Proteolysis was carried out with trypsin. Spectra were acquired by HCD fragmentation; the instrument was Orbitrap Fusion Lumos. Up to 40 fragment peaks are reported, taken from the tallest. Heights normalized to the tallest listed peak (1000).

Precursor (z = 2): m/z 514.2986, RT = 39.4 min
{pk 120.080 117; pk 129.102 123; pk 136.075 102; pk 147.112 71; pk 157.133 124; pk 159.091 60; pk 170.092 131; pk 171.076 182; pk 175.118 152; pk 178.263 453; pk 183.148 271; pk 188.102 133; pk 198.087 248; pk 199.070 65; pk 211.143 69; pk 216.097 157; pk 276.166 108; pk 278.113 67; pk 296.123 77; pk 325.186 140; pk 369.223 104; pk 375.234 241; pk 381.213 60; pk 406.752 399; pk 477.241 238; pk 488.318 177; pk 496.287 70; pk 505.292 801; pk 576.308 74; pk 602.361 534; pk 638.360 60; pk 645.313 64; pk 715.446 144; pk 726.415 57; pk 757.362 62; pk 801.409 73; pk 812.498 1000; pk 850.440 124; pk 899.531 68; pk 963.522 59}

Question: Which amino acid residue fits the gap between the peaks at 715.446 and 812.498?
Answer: Observed difference: 97.052. Matching residue: proline (P). Residue mass: 97.053.

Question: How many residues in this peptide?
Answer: A total of 9 residues.

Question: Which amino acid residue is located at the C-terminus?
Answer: It is arginine (R).

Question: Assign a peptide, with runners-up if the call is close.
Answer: QSPINIVTR
Est. probability: 99%

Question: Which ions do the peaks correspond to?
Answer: y(1)+ 175.118, y(2)+ 276.166, y(3)+ 375.234, y(4)+ 488.318, y(5)+ 602.361, y(6)+ 715.446, y(7)+ 812.498, y(7)++ 406.752, y(8)+ 899.531, b(2)+ 216.097, b(2)-H2O+ 198.087, b(2)-NH3+ 199.070, b(3)-NH3+ 296.123, a(2)+ 188.102, precursor-H2O++ 505.292, internal-PI-CO 183.148, internal-PI 211.143, internal-PIN 325.186

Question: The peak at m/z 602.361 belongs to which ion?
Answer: m/z 602.361 is assigned as y(5)+, that is, the last 5 residues (NIVTR), charge 1+.

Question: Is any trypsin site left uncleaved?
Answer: Zero missed sites.